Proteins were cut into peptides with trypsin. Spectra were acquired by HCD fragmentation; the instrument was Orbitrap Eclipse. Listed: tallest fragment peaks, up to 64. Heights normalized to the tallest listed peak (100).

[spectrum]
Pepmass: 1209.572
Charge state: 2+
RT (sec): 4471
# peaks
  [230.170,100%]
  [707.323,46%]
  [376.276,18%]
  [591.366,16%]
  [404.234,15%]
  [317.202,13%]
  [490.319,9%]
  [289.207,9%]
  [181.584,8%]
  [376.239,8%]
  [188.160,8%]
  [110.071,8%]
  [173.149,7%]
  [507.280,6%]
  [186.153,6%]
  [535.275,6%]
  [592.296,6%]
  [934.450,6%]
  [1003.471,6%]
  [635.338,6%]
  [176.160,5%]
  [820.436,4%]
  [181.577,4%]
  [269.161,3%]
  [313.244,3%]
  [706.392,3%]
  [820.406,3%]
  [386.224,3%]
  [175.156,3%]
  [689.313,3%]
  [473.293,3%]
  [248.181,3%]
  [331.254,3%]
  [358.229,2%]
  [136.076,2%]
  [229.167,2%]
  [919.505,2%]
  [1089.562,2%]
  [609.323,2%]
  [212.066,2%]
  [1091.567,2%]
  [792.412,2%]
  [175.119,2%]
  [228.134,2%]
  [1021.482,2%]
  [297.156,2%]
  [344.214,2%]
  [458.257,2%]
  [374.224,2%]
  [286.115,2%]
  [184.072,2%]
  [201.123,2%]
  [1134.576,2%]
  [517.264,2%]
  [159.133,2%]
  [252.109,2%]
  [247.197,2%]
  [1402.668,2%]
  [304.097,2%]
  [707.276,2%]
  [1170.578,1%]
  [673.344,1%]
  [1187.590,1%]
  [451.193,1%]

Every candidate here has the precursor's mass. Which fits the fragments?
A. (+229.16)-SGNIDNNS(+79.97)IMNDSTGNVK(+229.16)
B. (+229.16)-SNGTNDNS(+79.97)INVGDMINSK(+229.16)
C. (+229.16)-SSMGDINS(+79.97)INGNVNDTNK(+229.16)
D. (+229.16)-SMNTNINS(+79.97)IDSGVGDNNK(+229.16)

Selected: C, (+229.16)-SSMGDINS(+79.97)INGNVNDTNK(+229.16). Number of matched b and y ions: 3 for A, 2 for B, 13 for C and 4 for D.

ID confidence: confident, 99%
Ions assigned:
- y1+ +K(+229.16), 376.276
- y2+ +N, 490.319
- y3+ +T, 591.366
- y4+ +D, 706.392
- y5+ +N, 820.436
- y6+ +V, 919.505
- b1+ +(+229.16)-S, 317.202
- b2+ +S, 404.234
- b3+ +M, 535.275
- b4+ +G, 592.296
- b5+ +D, 707.323
- b6+ +I, 820.406
- b7+ +N, 934.450
- y2-NH3+, 473.293
- y9-NH3+, 1187.590
- b2-H2O+, 386.224
- b3-H2O+, 517.264
- b5-H2O+, 689.313
- b8-H3PO4+, 1003.471
- a1+, 289.207
- a2+, 376.239
- a3+, 507.280
- a6+, 792.412
- int(IN), 228.134
- int(NGN), 286.115
- int(MGD), 304.097
- cleaved tag, 230.170